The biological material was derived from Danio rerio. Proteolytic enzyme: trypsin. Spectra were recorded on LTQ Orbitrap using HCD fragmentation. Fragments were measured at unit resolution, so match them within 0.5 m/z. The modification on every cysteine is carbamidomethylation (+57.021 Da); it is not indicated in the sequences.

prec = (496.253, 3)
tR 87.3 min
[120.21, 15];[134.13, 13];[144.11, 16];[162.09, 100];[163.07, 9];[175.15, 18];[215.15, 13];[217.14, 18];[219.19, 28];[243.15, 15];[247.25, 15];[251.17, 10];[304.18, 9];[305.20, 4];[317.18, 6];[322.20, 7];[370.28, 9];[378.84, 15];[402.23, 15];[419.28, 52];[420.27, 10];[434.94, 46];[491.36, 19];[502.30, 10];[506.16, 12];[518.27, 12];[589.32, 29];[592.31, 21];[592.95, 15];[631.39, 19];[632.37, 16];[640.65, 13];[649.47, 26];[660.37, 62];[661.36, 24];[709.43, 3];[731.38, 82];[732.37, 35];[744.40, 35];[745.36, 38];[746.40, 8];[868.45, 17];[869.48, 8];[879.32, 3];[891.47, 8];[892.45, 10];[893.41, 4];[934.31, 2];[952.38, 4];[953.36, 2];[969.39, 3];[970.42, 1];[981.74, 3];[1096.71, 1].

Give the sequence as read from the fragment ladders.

For precursor m/z 496.253 and charge 3+: neutral mass 1485.737 Da.

The y ions, taken from the C-terminus, build up from water plus a proton (19.018):
y1 175.15: +156.13 = R
y2 322.20: +147.05 = F
y3 419.28: +97.08 = P
y4 518.27: +98.99 = V
y5 589.32: +71.05 = A
y6 660.37: +71.05 = A
y7 731.38: +71.01 = A
y8 868.45: +137.07 = H
y9 981.74: +113.29 = L/I
y10 1096.71: +114.97 = D
Remaining mass between the last y ion and MH+: 390.03 = a stretch that the mass alone does not identify

b ladder from the N-terminus, baseline proton = 1.007:
b ion 506.16: +505.15 = a stretch that the mass alone does not identify
b ion 969.39: +463.23 = a stretch that the mass alone does not identify

Putting the steps together: {390.03}DLHAAAVPFR. This is not a full sequence. L = Leu or Ile.

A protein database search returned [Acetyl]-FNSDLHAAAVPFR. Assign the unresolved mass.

[Acetyl]-FNS weighs 390.154, for the gap of 390.03.
Whole peptide: calculated 1485.736 Da, measured 1485.737.

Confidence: probable, 85%
Peak identities: imm. F at 120.21, a1 at 162.09, y1 at 175.15, b2 or y2-H2O at 304.18, y2 at 322.20, b6^2 at 378.84, y3-NH3 at 402.23, y3 at 419.28, y3 13C at 420.27, y8^2 at 434.94, y9^2 at 491.36, b4 at 506.16, y4 at 518.27, y5 at 589.32, y11^2 at 592.31, y12^2 at 649.47, y6 at 660.37, y6 13C at 661.36, y7 at 731.38, y7 13C at 732.37, y8 at 868.45, y8 13C at 869.48, b9-NH3 at 952.38, b9-NH3 13C at 953.36, b9 at 969.39, b9 13C at 970.42, y9 at 981.74, y10 at 1096.71